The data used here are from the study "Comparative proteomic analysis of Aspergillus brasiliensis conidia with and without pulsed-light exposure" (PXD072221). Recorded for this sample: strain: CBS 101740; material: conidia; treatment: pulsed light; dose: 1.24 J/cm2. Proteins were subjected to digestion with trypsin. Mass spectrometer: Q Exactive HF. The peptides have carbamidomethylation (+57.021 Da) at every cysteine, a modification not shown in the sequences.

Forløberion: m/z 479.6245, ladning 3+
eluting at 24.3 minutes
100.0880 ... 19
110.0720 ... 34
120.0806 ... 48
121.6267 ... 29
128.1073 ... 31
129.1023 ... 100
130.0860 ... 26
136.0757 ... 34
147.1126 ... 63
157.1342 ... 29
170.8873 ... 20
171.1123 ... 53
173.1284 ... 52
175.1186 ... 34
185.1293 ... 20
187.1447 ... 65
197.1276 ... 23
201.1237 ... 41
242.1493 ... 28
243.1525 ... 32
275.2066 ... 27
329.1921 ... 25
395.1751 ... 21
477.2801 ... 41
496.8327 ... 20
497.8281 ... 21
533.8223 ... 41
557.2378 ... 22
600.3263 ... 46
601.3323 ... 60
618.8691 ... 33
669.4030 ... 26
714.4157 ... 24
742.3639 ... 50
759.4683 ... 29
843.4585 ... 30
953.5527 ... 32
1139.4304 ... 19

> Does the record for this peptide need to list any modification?
No modification to report.

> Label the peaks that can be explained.
110.0720 H immonium | 129.1023 y1-H2O | 130.0860 y1-NH3 | 147.1126 y1 | 173.1284 a2 | 201.1237 b2 | 275.2066 y2 | 477.2801 y9++ | 533.8223 y10++ | 618.8691 y12++ | 669.4030 y13++ | 759.4683 y7 | 953.5527 y9

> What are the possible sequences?
* VTGLIGHAVSLNKK: 0.99

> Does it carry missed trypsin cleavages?
The peptide has 1, after K13.

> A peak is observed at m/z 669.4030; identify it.
The peak at m/z 669.4030 comes from y13++, that is, the last 13 residues (TGLIGHAVSLNKK), charge 2+.

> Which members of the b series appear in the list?
b2.